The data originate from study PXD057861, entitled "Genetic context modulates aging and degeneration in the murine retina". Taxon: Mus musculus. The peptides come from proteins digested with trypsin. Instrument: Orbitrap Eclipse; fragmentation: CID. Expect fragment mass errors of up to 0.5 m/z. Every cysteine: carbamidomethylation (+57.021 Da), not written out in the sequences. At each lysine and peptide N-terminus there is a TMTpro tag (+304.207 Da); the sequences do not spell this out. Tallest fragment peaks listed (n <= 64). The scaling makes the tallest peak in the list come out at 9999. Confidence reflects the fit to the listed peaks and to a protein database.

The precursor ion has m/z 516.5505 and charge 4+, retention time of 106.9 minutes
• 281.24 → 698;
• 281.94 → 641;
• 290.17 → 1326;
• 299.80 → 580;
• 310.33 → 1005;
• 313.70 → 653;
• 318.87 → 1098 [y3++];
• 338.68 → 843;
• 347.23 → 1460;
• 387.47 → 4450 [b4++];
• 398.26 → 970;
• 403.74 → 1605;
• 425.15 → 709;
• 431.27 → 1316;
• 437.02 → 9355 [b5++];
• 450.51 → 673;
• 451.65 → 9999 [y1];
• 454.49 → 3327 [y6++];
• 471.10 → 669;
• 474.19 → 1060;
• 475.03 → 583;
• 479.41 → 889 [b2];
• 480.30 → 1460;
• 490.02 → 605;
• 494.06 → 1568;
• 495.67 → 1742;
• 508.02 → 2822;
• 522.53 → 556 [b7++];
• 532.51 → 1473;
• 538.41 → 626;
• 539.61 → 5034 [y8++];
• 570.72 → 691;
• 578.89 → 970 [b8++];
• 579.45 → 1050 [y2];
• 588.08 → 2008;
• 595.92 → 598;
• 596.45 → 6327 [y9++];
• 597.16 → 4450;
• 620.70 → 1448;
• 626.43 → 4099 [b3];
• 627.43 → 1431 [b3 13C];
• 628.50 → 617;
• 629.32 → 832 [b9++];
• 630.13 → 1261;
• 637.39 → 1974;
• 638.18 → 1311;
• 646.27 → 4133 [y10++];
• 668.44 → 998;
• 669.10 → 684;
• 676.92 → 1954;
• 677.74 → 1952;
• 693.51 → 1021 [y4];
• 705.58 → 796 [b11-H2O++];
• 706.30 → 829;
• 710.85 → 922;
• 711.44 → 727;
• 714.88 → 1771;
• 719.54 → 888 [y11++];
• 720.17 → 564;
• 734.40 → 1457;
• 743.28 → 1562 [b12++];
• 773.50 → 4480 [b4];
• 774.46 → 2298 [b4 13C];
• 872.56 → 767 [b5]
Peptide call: SSFFVNGLTLGGQK [high, 99%]
Modifications: only the fixed ones
Elemental formula: C82[13C]14H153N19[15N]4O26
Calculated mass: 2062.1708 Da
Bond coverage: 12 of 13
Protein: Profilin-1 (Pfn1, P62962)
Location: 57-70
Protein's organism: Mus musculus
Residues whose order the peaks leave open: S1-S2